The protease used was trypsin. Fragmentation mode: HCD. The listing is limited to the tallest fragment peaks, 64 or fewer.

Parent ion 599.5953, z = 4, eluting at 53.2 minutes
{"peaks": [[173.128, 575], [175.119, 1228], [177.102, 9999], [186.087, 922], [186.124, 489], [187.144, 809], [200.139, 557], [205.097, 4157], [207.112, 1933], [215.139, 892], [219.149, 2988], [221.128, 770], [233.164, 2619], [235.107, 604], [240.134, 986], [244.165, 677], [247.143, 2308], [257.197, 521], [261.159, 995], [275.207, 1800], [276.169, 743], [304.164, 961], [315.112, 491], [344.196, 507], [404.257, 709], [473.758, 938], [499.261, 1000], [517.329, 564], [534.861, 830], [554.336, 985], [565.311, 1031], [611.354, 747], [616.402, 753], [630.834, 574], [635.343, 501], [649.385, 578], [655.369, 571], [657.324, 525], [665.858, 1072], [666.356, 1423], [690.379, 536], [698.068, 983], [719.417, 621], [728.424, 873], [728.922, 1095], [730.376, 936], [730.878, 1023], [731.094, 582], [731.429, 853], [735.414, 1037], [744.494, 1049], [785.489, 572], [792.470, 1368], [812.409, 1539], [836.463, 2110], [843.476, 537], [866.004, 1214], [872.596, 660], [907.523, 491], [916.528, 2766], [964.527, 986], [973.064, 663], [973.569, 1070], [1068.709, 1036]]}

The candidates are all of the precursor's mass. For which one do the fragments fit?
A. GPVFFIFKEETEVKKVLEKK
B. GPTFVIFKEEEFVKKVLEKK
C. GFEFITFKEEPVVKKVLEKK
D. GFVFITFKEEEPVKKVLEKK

Chosen: D (GFVFITFKEEEPVKKVLEKK). In terms of matched b and y ions, the counts are 6 for A, 6 for B, 8 for C and 17 for D.

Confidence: 99%
Assignments: 177.102 = a2; 187.144 = internal-IT-CO; 205.097 = b2; 215.139 = internal-IT; 219.149 = internal-FV-CO; 233.164 = internal-FI-CO; 247.143 = internal-FV; 257.197 = y2-H2O; 261.159 = internal-FI; 275.207 = y2; 276.169 = a3; 304.164 = b3; 517.329 = y4; 534.861 = y9++; 611.354 = y15+++; 616.402 = y5; 698.068 = y17+++; 719.417 = y12-H2O++; 728.424 = y12++; 728.922 = y12++ isotope; 731.094 = y18+++; 731.429 = y18+++ isotope; 744.494 = y6; 792.470 = y13++; 866.004 = y14++; 872.596 = y7; 907.523 = y15-H2O++; 916.528 = y15++; 973.064 = y16++; 973.569 = y16++ isotope; 1068.709 = y9